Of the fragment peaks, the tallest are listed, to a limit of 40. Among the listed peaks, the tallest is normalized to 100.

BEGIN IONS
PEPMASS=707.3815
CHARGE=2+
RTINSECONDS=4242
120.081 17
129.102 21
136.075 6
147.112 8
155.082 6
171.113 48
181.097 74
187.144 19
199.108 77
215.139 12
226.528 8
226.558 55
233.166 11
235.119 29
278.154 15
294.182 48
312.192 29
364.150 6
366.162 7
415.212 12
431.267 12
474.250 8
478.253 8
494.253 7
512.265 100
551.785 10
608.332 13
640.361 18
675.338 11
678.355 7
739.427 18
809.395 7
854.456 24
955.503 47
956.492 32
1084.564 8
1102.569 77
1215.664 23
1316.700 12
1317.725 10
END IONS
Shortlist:
  PTIFTDVKPHMK	99%
Modifications: none; Chemical formula: C65H104N16O17S; Intensity explained: 83%; Observed mass: 1412.748 Da; Specificity: one end was not made by the enzyme; Order taken from the database: none
Marked peaks: 512.265 (y4) | 199.108 (b2) | 1102.569 (y9) | 181.097 (b2-H2O) | 294.182 (b3-H2O) | 171.113 (a2) | 955.503 (y8) | 312.192 (b3) | 235.119 (int(PH)) | 854.456 (y7) | 1215.664 (y10) | 129.102 (y1-H2O) | 187.144 (int(TI-CO)) | 640.361 (y5) | 739.427 (y6) | 120.081 (imm(F)) | 278.154 (y2) | 608.332 (y10^2+) | 1316.700 (y11) | 415.212 (y3) | 215.139 (int(TI)) | 675.338 (b6) | 551.785 (y9^2+) | 478.253 (y8^2+) | 147.112 (y1) | 1084.564 (y9-H2O) | 494.253 (y4-H2O) | 366.162 (int(PHM)) | 364.150 (int(FTD))

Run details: Species: Fomitopsis pinicola. For digestion, trypsin was used. Run on Orbitrap Exploris 480.